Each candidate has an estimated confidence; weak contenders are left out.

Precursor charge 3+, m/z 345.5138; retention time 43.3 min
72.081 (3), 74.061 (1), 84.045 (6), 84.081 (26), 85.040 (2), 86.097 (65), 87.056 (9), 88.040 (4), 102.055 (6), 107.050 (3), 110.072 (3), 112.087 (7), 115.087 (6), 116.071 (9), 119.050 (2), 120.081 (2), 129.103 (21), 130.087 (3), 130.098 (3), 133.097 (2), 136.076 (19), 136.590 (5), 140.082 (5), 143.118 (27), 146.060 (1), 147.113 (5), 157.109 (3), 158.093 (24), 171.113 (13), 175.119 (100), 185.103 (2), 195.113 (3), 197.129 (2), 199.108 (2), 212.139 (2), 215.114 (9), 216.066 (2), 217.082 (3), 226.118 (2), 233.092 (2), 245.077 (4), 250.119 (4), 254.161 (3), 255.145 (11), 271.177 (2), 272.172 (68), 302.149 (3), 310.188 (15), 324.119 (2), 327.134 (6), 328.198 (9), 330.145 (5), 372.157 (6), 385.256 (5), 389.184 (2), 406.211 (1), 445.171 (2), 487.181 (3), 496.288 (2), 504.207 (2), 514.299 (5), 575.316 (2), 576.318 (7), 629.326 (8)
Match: NYKDELPR, near certain
PTMs: none
Elemental formula: C45H71N13O15
Theoretical neutral mass: 1033.5193 Da
Mass error: +0.3 ppm
Matched intensity: 67%
Bonds covered: 5 of 7
Precursor neutral mass: 1033.520 Da
Residues the ladder does not order: N1-K3
Assigned peaks: {"84.05": "immonium E-H2O", "84.08": "immonium K-NH3", "86.10": "immonium L/I", "87.06": "a1", "88.04": "immonium D", "102.06": "immonium E", "112.09": "immonium R-NH3", "136.08": "immonium Y", "136.59": "y2(2+)", "157.11": "y1-H2O", "158.09": "y1-NH3", "175.12": "y1", "217.08": "DE-CO internal", "245.08": "DE internal", "250.12": "a2", "254.16": "y2-H2O", "255.15": "y2-NH3", "272.17": "y2", "385.26": "y3", "389.18": "b3-NH3", "406.21": "b3", "496.29": "y4-H2O", "504.21": "b4-NH3", "514.30": "y4", "629.33": "y5"}

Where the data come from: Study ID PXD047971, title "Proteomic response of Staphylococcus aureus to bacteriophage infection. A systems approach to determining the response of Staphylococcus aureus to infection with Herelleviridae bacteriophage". The sample comes from Staphylococcus aureus. Conditions of this sample: strain: SA191REV (sequence type 239); material: cells; medium: LB. The proteins were cleaved with trypsin. The instrument used was Q Exactive HF.